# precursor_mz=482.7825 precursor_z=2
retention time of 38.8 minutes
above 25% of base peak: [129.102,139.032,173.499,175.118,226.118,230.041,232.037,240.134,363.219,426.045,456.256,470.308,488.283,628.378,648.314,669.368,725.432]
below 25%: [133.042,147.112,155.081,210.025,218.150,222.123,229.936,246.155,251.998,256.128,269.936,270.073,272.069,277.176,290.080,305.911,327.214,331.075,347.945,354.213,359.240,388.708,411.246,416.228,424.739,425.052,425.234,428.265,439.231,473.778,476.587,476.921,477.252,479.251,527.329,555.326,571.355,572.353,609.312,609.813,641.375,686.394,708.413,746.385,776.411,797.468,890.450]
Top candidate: [Gln->pyro-Glu]-QKPGTPVVR
Est. probability: 0.99
Runners-up: -
Formula: C43H73N13O12
Calculated mass: 963.5502 Da
Explained intensity: 27%
Backbone bonds with an ion: 5 of 8
Protein: Triggering receptor expressed on myeloid cells 2 (Trem2, Q99NH8)
Protein positions: 198-206
Organism: Mus musculus
Order taken from the database: Q1-K2, P6-V8
Peak annotations:
m/z 175.118: y1
m/z 222.123: b2-H2O
m/z 240.134: b2
m/z 256.128: int PGT
m/z 277.176: y5-H2O(2+)
m/z 354.213: y7-H2O(2+)
m/z 363.219: y7(2+)
m/z 470.308: y4
m/z 473.778: precursor-H2O(2+)
m/z 571.355: y5
m/z 628.378: y6
m/z 725.432: y7
Another precursor seems to contribute: RGLEVNKC[Carbamidomethyl]EIAR, 3+, precursor 482.26. Ions: y2 246.155, b3 327.214, y3 359.240, b4 456.256, y4 488.283, b5 555.326, y5 648.314, b6 669.368, y6 776.411, b7 797.468, y7 890.450

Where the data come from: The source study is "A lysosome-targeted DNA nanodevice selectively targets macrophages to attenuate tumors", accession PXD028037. In terms of species, the sample is from Mus musculus. Proteins were digested with trypsin. These are HCD spectra acquired on Orbitrap Fusion Lumos.